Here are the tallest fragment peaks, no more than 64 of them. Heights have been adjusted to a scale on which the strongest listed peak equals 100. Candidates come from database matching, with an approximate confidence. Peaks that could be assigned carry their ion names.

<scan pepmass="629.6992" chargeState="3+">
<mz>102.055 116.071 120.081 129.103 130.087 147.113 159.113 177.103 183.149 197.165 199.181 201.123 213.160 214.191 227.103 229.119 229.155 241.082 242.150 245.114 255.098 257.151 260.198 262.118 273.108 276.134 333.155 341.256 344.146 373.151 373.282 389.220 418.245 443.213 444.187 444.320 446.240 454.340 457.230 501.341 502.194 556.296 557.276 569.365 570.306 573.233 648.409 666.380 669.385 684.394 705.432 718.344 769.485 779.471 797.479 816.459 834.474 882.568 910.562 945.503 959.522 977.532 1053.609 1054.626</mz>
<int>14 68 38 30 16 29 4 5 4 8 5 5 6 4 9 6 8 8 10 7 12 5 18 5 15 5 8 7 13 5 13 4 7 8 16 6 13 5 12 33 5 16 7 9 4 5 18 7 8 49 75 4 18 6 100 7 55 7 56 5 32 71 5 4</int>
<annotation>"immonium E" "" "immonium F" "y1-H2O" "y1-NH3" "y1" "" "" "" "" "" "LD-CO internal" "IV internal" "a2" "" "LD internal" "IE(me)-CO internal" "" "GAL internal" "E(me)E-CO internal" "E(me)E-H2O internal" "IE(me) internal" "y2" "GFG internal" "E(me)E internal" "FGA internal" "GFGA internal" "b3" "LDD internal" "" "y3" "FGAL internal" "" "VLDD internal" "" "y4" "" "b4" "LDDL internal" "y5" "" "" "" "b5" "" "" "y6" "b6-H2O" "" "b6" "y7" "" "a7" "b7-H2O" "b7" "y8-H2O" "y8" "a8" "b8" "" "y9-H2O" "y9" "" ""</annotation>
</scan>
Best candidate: KIVLDDLIE(me)EGFGALIK (confidence 90%)
Formula: C88H147N19O26
Calculated mass: 1886.0765 Da
Error: -0.4 ppm
Explained intensity: 80%
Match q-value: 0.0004
Source protein: (R,R)-butanediol dehydrogenase (bdhA, O34788)
Taxon: Bacillus subtilis
Neutral mass: 1886.076 Da
Residues the ladder does not order: K1-V3

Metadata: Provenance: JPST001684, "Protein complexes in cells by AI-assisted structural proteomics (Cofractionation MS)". Taxonomy: Bacillus subtilis subsp. subtilis str. 168. Recorded for this sample: strain: 168. The proteins had been digested by trypsin. Instrument of acquisition: Q Exactive.